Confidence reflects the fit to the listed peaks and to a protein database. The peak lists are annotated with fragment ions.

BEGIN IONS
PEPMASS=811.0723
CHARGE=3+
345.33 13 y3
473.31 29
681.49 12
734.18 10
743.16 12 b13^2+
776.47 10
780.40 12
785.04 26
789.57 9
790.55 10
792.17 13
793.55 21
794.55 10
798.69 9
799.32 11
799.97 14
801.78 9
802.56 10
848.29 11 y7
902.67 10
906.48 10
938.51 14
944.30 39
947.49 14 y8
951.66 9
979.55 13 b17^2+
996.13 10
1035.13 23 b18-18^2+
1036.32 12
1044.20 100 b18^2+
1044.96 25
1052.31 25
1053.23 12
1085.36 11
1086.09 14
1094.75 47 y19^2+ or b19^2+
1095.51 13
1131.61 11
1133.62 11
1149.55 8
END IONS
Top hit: KDEESLTPVTVWVVC[Carbamidomethyl]DVETPK
Match probability: 90%
Precursor neutral mass: 2430.195 Da; Stretches of unproven order: K1-V13, C15-V17, T19-K21

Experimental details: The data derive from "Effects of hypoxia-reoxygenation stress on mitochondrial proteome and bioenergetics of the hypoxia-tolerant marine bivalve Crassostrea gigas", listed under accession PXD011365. Species sampled: Magallana gigas. Sample details: material: gill mitochondria; extract: phosphoprotein-enriched mitochondrial proteins. Protease used: trypsin. Expect fragment mass errors of up to 0.5 m/z.